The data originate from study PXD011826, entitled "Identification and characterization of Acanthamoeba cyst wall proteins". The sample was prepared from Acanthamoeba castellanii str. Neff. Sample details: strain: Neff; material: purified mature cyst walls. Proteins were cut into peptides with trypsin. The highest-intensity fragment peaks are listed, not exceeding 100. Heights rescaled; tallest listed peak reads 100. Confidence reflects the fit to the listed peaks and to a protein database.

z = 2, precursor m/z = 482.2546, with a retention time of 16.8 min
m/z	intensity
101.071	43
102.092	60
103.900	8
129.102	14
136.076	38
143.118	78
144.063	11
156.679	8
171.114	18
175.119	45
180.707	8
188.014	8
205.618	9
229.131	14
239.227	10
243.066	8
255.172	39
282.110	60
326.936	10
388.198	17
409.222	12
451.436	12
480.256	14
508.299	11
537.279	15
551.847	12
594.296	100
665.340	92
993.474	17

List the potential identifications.
GLQAGGAYAR
Confidence: confident, 99%

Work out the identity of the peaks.
175.12 [y1]; 409.22 [y3]; 480.26 [y4]; 537.28 [y5]; 594.30 [y6]; 665.34 [y7]; 171.11 [b2]; 229.13 [y2-17]; 143.12 [a2]; 101.07 [immonium Q]; 136.08 [immonium Y]